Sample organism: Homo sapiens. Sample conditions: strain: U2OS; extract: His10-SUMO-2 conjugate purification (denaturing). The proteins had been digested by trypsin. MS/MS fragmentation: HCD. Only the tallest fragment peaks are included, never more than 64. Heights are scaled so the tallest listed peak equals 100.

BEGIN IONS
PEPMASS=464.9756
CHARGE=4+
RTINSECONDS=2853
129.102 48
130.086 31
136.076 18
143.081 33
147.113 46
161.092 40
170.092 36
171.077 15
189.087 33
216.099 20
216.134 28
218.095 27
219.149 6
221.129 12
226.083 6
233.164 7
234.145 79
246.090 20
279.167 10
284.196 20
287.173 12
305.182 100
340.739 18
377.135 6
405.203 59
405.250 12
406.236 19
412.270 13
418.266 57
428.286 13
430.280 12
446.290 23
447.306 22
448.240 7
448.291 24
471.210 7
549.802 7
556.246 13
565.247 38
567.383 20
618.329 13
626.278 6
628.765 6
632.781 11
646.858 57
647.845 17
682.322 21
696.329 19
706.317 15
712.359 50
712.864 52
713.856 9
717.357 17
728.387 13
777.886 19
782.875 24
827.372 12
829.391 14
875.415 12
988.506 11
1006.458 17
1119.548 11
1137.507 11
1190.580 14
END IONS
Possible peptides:
  STNMMGHRVDYFIASK (0.99)
Mods: none; Elemental formula: C80H125N23O24S2; Intensity explained: 52%; Cleavages seen: 10 of 15; From protein: Translocation protein SEC62 (SEC62, Q99442); Protein positions: 36-51; Organism: Homo sapiens; Precursor neutral mass: 1855.873 Da; Stretches of unproven order: S1-T2, M5-G6, R8-D10, Y11-F12
Ion assignments:
* 147.113 = y(1)
* 234.145 = y(2)
* 305.182 = y(3)
* 418.266 = y(4)
* 549.802 = y(9)++
* 618.329 = y(10)++
* 712.359 = y(12)++
* 777.886 = y(13)++
* 189.087 = b(2)
* 565.247 = b(10)++
* 129.102 = y(1)-H2O
* 130.086 = y(1)-NH3
* 216.134 = y(2)-H2O
* 287.173 = y(3)-H2O
* 171.077 = b(2)-H2O
* 556.246 = b(10)-H2O++
* 161.092 = a(2)
* 216.099 = int(TN)
* 218.095 = int(NM-CO)
* 246.090 = int(NM)
* 136.076 = Y immonium
* 712.864 = y(12)++ 13C